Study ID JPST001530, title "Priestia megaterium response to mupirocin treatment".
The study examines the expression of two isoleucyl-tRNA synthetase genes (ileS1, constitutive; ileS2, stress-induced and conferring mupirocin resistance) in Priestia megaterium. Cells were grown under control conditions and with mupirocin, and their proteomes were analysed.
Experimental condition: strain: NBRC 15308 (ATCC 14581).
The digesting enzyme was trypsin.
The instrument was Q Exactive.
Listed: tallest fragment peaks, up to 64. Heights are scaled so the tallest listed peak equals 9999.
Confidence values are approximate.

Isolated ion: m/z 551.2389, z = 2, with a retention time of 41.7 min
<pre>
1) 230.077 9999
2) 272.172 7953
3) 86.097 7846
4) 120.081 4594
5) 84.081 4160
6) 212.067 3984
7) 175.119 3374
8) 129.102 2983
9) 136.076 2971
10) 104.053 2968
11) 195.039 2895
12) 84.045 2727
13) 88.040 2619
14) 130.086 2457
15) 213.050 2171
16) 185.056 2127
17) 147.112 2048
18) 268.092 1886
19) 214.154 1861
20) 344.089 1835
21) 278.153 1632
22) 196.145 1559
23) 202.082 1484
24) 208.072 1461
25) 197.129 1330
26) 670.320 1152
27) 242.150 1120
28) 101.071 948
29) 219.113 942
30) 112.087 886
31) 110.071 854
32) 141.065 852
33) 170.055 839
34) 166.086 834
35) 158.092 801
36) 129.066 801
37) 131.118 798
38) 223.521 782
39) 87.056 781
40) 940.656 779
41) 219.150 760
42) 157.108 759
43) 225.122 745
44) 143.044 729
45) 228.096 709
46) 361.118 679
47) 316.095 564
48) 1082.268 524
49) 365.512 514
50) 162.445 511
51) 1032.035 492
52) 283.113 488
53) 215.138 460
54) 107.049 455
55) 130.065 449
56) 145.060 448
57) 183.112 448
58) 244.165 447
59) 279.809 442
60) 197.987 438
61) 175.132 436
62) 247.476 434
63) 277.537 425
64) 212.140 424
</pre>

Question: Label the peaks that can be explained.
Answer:
147.11  y1 +K
278.15  y2 +M
670.32  y6
230.08  b2 +DN
361.12  b3 +M
129.10  y1-18
130.09  y1-17
212.07  b2-18
213.05  b2-17
344.09  b3-17
88.04  a1
202.08  a2
84.08  imm(K-17)
87.06  imm(N)
104.05  imm(M)
120.08  imm(F)

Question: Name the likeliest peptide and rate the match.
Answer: DNMASSAFMK 0.99

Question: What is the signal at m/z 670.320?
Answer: Ion: y6. m/z: 670.320. Corresponds to the last 6 residues (SSAFMK), charge 1+.

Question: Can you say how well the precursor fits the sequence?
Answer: Theoretical m/z 551.2388; mass error +0.2 ppm.

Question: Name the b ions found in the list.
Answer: b2 and b3.